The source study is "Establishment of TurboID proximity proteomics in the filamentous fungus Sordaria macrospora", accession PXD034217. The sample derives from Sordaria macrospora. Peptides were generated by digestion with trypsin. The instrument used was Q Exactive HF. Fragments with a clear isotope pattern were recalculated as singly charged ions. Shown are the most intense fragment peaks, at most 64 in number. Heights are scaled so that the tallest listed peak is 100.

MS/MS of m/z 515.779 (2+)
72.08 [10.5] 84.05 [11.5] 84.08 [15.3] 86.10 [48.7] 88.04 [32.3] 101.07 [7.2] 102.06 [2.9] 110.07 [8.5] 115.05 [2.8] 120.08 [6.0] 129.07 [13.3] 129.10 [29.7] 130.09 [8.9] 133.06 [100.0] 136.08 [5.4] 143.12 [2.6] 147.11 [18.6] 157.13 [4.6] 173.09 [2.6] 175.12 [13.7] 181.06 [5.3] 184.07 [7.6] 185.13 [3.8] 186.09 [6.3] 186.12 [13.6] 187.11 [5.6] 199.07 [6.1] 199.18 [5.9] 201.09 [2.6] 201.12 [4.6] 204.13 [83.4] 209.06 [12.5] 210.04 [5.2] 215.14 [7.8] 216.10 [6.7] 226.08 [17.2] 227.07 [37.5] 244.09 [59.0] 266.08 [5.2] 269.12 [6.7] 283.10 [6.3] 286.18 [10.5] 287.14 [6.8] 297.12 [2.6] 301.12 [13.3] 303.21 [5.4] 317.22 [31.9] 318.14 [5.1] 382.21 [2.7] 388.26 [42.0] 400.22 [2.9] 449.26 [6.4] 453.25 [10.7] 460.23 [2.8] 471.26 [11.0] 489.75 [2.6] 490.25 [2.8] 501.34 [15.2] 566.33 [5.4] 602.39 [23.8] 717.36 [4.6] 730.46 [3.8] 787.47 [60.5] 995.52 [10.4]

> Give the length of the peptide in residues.
Its length is 10 residues.

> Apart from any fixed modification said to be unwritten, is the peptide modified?
No.

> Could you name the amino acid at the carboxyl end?
The residue is lysine (K).

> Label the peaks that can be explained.
y1 +K at 147.11 | y2 +G at 204.13 | y3 +I at 317.22 | y4 +A at 388.26 | y5 +I at 501.34 | y6 +T at 602.39 | y8 +GQ at 787.47 | b2 +DQ at 244.09 | b3 +G at 301.12 | y1-H2O at 129.10 | y1-NH3 at 130.09 | y2-H2O at 186.12 | y2-NH3 at 187.11 | y9-H2O++ at 449.26 | b2-H2O at 226.08 | b2-NH3 at 227.07 | b3-H2O at 283.10 | a1 at 88.04 | a2 at 216.10 | int. IA-CO at 157.13 | int. IA at 185.13 | int. QG at 186.09 | int. TI at 215.14 | int. GQT-H2O at 269.12 | int. TIA at 286.18 | int. GQT at 287.14 | int. GQTI at 400.22 | imm(Q-NH3) at 84.05 | imm(K-NH3) at 84.08 | imm(L/I) at 86.10 | imm(Q) at 101.07

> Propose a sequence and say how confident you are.
DQGQTIAIGK (confidence 99%)

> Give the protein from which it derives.
Elongation factor 1-alpha (SMACR_03426, A0A8S8ZCE2), residues 714 to 723.

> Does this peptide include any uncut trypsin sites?
No missed sites.

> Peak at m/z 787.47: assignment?
The signal at m/z 787.47 corresponds to y8, namely the last 8 residues (GQTIAIGK), charge 1+.